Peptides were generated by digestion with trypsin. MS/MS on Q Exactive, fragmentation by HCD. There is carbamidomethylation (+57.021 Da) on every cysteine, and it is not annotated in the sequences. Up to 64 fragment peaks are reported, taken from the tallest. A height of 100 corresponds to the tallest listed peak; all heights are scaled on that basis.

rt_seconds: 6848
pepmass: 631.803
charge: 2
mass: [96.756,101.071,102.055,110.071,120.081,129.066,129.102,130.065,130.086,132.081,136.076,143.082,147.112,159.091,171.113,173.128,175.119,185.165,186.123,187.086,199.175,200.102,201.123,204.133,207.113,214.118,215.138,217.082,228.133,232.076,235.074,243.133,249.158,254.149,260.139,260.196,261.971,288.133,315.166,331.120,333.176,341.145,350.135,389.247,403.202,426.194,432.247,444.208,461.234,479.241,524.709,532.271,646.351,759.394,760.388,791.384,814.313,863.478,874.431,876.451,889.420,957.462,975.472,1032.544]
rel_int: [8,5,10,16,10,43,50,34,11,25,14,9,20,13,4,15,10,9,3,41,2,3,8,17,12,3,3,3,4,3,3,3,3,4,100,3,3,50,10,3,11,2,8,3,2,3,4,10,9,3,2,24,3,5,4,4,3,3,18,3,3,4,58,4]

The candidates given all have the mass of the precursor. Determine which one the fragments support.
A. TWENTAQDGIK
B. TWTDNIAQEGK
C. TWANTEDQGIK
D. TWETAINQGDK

TWTDNIAQEGK, listed as B.

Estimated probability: 99%
Ion assignments:
ion	m/z
immonium Q	101.071
immonium E	102.055
y1-H2O	129.102
y1-NH3	130.086
y1	147.112
immonium W	159.091
y2-H2O	186.123
internal-AQ	200.102
y2	204.133
internal-TD	217.082
internal-NI	228.133
a2	260.139
b2	288.133
y3-H2O	315.166
y3	333.176
y4-NH3	444.208
y4	461.234
y5	532.271
y7	759.394
y8	874.431
y9-H2O	957.462
y9	975.472